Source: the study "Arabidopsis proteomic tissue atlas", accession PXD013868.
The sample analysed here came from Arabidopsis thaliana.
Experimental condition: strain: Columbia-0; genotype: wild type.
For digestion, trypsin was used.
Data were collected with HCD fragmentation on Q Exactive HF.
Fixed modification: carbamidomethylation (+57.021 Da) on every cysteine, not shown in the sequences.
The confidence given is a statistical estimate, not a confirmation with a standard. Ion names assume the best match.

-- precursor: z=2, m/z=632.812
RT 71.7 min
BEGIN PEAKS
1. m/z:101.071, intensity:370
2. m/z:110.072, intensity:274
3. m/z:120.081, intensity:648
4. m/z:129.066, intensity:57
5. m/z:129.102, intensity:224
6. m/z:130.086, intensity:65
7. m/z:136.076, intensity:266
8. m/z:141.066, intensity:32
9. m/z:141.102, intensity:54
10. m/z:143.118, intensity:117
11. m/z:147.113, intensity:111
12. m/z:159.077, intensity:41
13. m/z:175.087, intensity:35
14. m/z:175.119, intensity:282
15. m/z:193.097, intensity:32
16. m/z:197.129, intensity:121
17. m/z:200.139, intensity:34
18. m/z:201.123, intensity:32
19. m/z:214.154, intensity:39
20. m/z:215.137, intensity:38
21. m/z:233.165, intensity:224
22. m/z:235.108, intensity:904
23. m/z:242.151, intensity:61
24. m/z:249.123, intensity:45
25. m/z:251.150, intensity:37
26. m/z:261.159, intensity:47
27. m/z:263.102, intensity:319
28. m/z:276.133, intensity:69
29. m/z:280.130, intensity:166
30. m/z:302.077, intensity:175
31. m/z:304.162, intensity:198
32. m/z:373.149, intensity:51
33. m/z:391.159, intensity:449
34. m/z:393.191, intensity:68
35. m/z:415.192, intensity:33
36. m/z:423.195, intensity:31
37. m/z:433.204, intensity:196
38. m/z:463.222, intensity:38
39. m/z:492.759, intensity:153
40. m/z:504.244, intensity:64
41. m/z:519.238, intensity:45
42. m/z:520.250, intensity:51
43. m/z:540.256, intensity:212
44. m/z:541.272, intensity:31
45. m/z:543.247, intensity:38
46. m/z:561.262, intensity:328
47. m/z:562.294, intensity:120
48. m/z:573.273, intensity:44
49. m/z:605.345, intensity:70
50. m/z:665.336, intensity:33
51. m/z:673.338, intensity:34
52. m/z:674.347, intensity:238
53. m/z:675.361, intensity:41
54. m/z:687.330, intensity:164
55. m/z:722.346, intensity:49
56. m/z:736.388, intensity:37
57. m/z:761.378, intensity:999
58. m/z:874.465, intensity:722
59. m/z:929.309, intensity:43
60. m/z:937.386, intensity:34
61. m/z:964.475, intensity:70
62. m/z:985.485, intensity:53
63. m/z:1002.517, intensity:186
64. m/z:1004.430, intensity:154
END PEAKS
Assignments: 175.12 y1, 304.16 y2, 433.20 y3, 561.26 y4, 674.35 y5, 761.38 y6, 874.47 y7, 1002.52 y8, 263.10 b2, 391.16 b3, 504.24 b4, 415.19 y3-H2O, 543.25 y4-H2O, 492.76 y8-H2O++, 373.15 b3-H2O, 687.33 b6-NH3, 235.11 a2, 201.12 internal-LS, 214.15 internal-QL-CO, 242.15 internal-QL, 276.13 internal-FQ, 101.07 immonium Q, 120.08 immonium F
Peptide matches:
* DFQLSLQEER | 99%
PTMs: none | Chemical formula: C54H85N15O20 | Matched intensity: 65% | Bonds covered: 8 of 9 | Observed mass: 1263.609 Da